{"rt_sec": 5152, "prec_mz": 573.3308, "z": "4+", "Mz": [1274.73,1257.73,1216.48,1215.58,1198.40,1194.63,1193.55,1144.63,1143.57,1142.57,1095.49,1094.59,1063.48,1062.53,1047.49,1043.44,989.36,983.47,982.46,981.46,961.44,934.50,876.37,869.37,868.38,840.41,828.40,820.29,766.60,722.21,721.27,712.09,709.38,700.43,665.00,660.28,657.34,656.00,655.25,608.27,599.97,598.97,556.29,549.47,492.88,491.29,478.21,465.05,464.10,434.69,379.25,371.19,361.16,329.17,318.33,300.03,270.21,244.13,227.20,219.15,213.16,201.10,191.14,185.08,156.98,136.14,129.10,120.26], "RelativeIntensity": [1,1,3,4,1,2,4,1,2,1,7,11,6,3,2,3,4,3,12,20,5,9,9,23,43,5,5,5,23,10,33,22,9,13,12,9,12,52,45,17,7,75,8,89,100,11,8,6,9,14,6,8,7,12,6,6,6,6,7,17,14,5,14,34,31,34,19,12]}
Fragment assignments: imm(F) 120.26, y1-H2O 156.98, y6++ 371.19, b3 379.25, b7++ 434.69, y8++ 464.10, b4 478.21, b8++ 491.29, y9++ 492.88, y10++ 549.47, y11++ 598.97, y12++ 655.25, y13++ 712.09, b6 721.27, b6 isotope 722.21, b14-H2O++ 766.60, y7 828.40, a7 840.41, b7 868.38, b7 isotope 869.37, b8 981.46, b8 isotope 982.46, b9 1094.59, b9 isotope 1095.49, b10 1193.55, b10 isotope 1194.63
Suggested sequence: HQIVENFLLVLGVSPEIARR (confidence 99%)
Chemical formula: C104H172N30O28; Share of listed intensity explained: 62%; Backbone bonds with an ion: 11 of 19; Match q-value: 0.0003; Precursor neutral mass: 2289.294 Da

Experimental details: The digesting enzyme was trypsin. Fragment spectra were generated by HCD and measured on Orbitrap Fusion. Low-resolution MS/MS; allow 0.5 m/z on fragment masses.